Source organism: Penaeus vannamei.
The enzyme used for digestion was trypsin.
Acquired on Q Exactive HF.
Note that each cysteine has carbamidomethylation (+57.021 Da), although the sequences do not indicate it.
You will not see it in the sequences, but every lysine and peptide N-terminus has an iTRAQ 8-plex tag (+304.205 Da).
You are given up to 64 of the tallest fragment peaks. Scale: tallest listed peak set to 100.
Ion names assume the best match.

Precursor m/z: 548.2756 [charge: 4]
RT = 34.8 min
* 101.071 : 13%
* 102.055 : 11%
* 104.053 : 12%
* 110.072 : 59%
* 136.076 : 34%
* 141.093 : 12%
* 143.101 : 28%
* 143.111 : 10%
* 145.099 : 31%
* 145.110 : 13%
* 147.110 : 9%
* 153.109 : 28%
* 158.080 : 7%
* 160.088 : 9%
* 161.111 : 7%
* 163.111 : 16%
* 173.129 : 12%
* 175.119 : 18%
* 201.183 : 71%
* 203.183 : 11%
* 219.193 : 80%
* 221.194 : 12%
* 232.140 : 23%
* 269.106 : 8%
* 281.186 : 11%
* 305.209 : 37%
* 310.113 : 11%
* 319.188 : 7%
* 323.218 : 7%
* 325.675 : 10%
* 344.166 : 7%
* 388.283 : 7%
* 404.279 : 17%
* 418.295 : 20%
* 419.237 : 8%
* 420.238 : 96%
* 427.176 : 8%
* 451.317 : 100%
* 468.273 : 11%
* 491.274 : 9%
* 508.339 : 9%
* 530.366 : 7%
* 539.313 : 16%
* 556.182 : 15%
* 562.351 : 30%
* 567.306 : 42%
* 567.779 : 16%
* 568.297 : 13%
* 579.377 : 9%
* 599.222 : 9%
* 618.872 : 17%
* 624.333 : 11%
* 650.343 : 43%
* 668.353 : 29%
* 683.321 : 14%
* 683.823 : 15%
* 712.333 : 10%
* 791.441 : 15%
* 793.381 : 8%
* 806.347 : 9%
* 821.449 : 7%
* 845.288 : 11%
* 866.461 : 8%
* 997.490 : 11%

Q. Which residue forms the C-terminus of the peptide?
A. K = lysine.

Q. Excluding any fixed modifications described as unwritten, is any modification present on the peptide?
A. None to report.

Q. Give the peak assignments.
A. imm. Q at 101.07 | imm. M at 104.05 | imm. H at 110.07 | whole tag at 305.21 | internal-HGD at 310.11 | b1 at 420.24 | internal-SAMH at 427.18 | y1 at 451.32 | a2 at 539.31 | y2-NH3 at 562.35 | b2 at 567.31 | y7++ at 567.78 | y2 at 579.38 | b3-H2O at 650.34 | b3 at 668.35 | b10++ at 683.32 | b10++ 13C at 683.82 | y10++ at 712.33 | y6 at 997.49

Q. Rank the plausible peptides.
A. {"DFTVSAMHGDMDQK": "99%"}

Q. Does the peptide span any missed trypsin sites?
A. Missed cleavages: none.

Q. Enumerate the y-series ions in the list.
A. y1, y2, y6, y7 and y10.

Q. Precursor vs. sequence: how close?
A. The theoretical value, m/z 548.2749, yields a relative error of +1.2 ppm.